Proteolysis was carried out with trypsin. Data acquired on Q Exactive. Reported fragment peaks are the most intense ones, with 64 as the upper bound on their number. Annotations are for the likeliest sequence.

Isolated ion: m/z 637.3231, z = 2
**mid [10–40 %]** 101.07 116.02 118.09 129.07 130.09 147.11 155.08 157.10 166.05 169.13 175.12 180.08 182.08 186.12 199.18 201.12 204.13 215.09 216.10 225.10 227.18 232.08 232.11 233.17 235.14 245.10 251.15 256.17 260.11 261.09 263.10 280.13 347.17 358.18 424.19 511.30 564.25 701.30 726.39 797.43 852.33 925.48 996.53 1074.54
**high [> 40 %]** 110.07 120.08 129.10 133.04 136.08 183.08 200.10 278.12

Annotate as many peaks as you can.
200.10	b2
133.04	immonium C(cam)
110.07	immonium H
183.08	b2-NH3
278.12	y2
120.08	immonium F
347.17	b3
101.07	immonium Q
260.11	y2-H2O
996.53	b9
797.43	b7
564.25	y5
925.48	b8
511.30	internal-FILH
701.30	y6
424.19	internal-HSQA
118.09	y1
1074.54	y9

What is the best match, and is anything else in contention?
AQFILHSQAC[+57.0215]V
Match confidence: confident, 99%

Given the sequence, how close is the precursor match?
Theoretical m/z = 637.3215, thus error = +2.5 ppm.

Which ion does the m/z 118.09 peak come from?
The m/z 118.09 peak is y1, meaning the last residue (V), charge 1+.

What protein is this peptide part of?
Complement C3 (C3, A0A9L0RG95), residues 784 to 794.

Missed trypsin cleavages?
Missed cleavages: none.